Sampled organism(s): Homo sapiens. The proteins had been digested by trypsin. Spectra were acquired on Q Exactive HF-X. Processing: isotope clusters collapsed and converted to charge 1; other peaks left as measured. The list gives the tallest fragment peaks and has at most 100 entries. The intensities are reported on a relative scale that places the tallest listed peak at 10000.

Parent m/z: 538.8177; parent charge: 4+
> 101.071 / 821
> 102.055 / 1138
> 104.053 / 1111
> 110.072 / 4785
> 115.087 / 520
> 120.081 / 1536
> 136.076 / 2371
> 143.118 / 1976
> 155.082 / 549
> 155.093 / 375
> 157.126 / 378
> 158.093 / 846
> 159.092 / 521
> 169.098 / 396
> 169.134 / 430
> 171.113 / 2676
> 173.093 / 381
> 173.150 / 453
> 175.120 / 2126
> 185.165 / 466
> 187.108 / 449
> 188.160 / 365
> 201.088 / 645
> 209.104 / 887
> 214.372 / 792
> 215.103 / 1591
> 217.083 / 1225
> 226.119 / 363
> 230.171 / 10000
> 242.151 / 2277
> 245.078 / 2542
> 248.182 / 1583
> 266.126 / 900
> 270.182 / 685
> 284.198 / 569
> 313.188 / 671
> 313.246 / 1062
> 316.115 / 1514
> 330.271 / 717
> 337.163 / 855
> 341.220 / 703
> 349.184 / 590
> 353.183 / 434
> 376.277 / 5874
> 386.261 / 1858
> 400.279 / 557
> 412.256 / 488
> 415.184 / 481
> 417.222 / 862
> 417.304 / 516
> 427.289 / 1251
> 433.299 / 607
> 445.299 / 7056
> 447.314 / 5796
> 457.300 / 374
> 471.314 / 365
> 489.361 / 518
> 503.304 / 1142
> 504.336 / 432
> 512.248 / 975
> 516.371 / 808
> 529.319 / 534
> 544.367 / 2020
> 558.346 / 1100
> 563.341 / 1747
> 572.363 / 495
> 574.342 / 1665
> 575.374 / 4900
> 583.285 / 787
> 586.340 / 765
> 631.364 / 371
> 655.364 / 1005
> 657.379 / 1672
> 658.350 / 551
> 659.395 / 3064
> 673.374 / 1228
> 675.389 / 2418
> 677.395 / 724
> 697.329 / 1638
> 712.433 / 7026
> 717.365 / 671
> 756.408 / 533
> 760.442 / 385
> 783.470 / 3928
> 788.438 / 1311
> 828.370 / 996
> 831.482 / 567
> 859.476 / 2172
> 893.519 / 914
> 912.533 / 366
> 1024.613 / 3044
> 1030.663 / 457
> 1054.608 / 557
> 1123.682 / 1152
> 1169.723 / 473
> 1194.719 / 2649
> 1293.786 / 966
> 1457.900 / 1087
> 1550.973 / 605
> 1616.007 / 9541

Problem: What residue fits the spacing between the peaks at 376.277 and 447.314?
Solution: The gap amounts to 71.037; the matching residue is alanine (A) at residue mass 71.037.

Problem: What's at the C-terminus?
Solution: The residue is lysine (K).

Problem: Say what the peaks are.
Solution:
mz,ion
376.277,y(1)+ +K(tmt)
447.314,y(2)+ +A
575.374,y(3)+ +Q
712.433,y(4)+ +H
783.470,y(5)+ +A
1024.613,y(7)+ +LQ
1123.682,y(8)+ +V
1194.719,y(9)+ +A
1293.786,y(10)+ +V
445.299,b(2)+ +SK(tmt)
544.367,b(3)+ +V
659.395,b(4)+ +D
788.438,b(5)+ +E
859.476,b(6)+ +A
558.346,y(3)-NH3+
427.289,b(2)-H2O+
417.304,a(2)+
516.371,a(3)+
760.442,a(5)+
831.482,a(6)+
242.151,AVA internal
270.182,VAV internal
284.198,AVL internal
313.188,LQA internal
316.115,DEA internal
337.163,QAH internal
341.220,VLQ internal
412.256,AVLQ internal
415.184,VDEA internal
572.363,K(tmt)VD internal
101.071,immonium Q
102.055,immonium E
110.072,immonium H
230.171,intact tag

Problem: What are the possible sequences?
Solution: SK(tmt)VDEAVAVLQAHQAK(tmt)
Assignment confidence: near certain

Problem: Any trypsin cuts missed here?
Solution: Cleavage did not occur after K2; the total is 1.

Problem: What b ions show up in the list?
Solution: b2, b3, b4, b5 and b6.